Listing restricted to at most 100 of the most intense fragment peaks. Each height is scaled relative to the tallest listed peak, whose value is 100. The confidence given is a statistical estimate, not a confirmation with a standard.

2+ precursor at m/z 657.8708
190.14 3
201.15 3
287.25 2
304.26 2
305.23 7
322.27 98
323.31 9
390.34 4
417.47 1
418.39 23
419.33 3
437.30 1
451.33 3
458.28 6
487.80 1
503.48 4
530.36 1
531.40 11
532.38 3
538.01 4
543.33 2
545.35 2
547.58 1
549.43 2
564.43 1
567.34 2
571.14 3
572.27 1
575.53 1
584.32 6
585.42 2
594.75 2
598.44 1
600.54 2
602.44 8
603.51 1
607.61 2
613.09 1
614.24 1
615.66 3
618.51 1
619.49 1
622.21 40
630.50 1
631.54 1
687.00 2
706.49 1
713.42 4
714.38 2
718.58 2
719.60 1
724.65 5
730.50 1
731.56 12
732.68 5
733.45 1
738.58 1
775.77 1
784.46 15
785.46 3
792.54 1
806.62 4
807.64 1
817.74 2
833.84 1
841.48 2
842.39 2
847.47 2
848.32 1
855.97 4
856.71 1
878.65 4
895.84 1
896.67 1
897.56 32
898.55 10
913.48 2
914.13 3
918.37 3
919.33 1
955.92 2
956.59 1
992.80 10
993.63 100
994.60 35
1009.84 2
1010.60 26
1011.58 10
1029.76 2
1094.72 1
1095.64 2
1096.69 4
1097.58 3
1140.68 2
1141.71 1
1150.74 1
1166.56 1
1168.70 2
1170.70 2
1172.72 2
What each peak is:
- 993.63: b6
- 322.27: y2
- 994.60: b6 iso1
- 897.56: y7
- 418.39: b1
- 784.46: y6
- 731.56: b4
- 531.40: b2
- 898.55: y7 iso1
- 602.44: b3
- 305.23: y2-17
- 584.32: y4
- 732.68: b4 iso1
- 390.34: a1
- 503.48: a2
- 878.65: b5
- 713.42: y5
- 785.46: y6 iso1
- 532.38: b2 iso1
- 567.34: y4-17
- 714.38: y5 iso1
- 585.42: y4 iso1
- 603.51: b3 iso1
Proposed peptide: [+304.2054]-LLAEFDFR
Est. probability: 99%
Elemental formula: C55[13C]7H95N14[15N]O16
Calculated mass: 1313.7286 Da
Bonds covered: 6 of 7
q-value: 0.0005
Measured neutral mass: 1313.727 Da

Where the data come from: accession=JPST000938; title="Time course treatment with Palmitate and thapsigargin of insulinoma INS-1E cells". The sample analysed here came from Rattus rattus. Recorded for this sample: material: INS-1E insulinoma cells; strain: INS-1E. Proteolysis: trypsin. These are CID spectra acquired on LTQ Orbitrap Velos. Fragment m/z values are accurate only to about 0.5.